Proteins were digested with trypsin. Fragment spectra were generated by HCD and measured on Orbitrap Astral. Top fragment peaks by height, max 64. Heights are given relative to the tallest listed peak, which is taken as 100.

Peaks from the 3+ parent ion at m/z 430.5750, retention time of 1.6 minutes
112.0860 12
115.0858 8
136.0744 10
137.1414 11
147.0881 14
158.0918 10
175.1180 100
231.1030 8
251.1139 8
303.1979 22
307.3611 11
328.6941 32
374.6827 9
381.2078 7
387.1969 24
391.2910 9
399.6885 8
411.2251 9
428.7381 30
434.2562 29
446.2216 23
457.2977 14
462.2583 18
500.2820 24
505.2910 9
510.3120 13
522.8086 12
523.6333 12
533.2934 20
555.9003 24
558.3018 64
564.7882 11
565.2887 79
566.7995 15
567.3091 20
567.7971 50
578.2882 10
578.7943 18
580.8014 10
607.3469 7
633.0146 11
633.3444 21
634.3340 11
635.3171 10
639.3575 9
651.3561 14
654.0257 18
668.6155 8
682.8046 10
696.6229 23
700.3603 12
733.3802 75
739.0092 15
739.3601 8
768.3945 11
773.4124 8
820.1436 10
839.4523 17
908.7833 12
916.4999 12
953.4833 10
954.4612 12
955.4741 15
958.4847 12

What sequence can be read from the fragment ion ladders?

The neutral mass of the precursor (m/z 430.5750, 3+) is 1288.703 Da.

y ions read from the C-terminal end; the starting point is water plus a proton (19.018):
y1 175.1180: +156.1002 = R
y3 387.1969: +212.0789 = tentatively D + P, order unknown
y4 500.2820: +113.0851 = L/I
Subtracting the last y ion from MH+: 789.43 = an unread stretch

b ladder (N-terminus first), start = proton (1.007):
b1 434.2562: +433.2489 = E with the terminal +304.21
b2 505.2910: +71.0348 = A
b3 634.3340: +129.0430 = E

Across the two ladders, b 634.3340 to the complement of y 500.2820: 156.10 = R

Reading, N- to C-terminus: [TMTpro]-EAERL<212.0789>R (unresolved stretches are given as masses). I and L are not distinguished.

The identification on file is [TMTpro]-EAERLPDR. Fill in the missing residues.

212.0789: PD, 212.080 by calculation
Its calculated mass is 1288.706 Da, and the precursor gives 1288.703.

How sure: high
Assignments: 175.12 [y1+] | 387.20 [y3+] | 500.28 [y4+] | 328.69 [y5++] | 428.74 [y7++] | 434.26 [b1+] | 505.29 [b2+] | 634.33 [b3+] | 558.30 [b7++] | 158.09 [y1-NH3+] | 639.36 [y5-NH3+] | 768.39 [y6-NH3+] | 773.41 [b4-NH3+] | 112.09 [R-NH3 immonium]